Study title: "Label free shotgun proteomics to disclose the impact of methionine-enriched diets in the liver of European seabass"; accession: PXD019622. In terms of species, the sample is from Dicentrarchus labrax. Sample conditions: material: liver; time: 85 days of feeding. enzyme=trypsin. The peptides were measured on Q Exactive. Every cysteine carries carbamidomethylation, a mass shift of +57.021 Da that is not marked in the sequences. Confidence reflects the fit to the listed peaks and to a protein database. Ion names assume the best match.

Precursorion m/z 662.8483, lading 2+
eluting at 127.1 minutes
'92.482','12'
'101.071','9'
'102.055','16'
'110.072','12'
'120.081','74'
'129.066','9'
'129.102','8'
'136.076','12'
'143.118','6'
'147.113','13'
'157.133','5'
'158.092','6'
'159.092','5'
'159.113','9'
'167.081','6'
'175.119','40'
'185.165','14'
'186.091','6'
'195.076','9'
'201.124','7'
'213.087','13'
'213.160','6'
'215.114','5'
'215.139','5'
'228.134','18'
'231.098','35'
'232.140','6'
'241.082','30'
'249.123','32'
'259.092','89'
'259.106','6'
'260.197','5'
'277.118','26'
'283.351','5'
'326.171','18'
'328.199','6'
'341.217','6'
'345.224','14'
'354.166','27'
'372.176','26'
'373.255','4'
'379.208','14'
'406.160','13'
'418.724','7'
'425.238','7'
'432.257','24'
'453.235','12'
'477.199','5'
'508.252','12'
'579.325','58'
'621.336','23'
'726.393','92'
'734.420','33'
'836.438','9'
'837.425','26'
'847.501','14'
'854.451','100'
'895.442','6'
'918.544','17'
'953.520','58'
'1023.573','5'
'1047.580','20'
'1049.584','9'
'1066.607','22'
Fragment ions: y7 at 854.451 | y6 at 726.393 | b2 at 259.092 | Imm-F at 120.081 | y5 at 579.325 | y8 at 953.520 | y1 at 175.119 | a2 at 231.098 | b2-H2O at 241.082 | b3-H2O at 354.166 | y7-NH3 at 837.425 | b3 at 372.176 | y4 at 432.257 | y9 at 1066.607 | internal-VQ at 228.134 | a1 at 102.055 | internal-IV-CO at 185.165 | y3 at 345.224 | b4-H2O at 453.235 | y7-H2O at 836.438 | Imm-Q at 101.071 | y9-NH3 at 1049.584 | y7-H2O^2+ at 418.724 | internal-IVQ at 341.217 | internal-IV at 213.160 | y3-NH3 at 328.199 | y1-NH3 at 158.092
Candidates, best first:
  EEIVQFFSGLR	99%
PTMs: none
Monoisotopic mass: 1323.6823 Da
Intensity explained: 67%
Backbone bonds with an ion: 8 of 10
Organism: Dicentrarchus labrax
Measured neutral mass: 1323.682 Da